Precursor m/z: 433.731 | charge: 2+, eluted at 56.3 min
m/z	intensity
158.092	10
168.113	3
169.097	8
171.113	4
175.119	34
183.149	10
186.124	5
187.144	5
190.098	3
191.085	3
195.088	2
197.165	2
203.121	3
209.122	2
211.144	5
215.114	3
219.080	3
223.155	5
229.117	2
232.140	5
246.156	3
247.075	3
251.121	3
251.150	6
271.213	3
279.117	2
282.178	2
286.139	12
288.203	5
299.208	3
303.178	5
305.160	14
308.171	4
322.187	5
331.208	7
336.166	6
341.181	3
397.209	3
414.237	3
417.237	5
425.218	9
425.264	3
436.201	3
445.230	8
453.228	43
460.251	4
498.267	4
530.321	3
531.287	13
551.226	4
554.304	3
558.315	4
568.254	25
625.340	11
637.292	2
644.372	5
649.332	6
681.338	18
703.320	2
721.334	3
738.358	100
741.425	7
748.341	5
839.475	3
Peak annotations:
y1-NH3+	158.092
b2-H2O+	168.113
b2-NH3+	169.097
internal-GI	171.113
y1+	175.119
b2+	186.124
internal-DM-CO	219.080
internal-ID	229.117
internal-DM	247.075
internal-MF-CO	251.121
a3+	271.213
internal-MF	279.117
b3-NH3+	282.178
internal-GID	286.139
b3+	299.208
y2-NH3+	305.160
y2+	322.187
b4-NH3+	397.209
b4+	414.237
prec-NH3++	425.218
y3-NH3+	436.201
y3+	453.228
y4-NH3+	551.226
y4+	568.254
y5+	681.338
y6-NH3+	721.334
y6+	738.358
First choice: KGIDMFR (secure)
Elemental formula: C38H63N11O10S; Share of listed intensity explained: 65%; Bond coverage: 6 of 6; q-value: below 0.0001
Further peaks fit a co-eluting peptide: HIGHIPIVEAGR, charge 3, m/z 433.58; its peaks: y2+ 232.140, b2+ 251.150, y3+ 303.178, b3+ 308.171, b4+ 445.230, y5+ 531.287, b5+ 558.315, y6+ 644.372, y7+ 741.425

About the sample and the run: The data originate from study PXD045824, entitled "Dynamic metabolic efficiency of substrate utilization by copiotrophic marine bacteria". The study covers Alteromonas macleodii and Ruegeria pomeroyi DSS-3. Recorded for this sample: strain: DSS-3; material: cells; medium: glucose + acetate. Digestion was done with trypsin. Spectra were acquired on Orbitrap Fusion.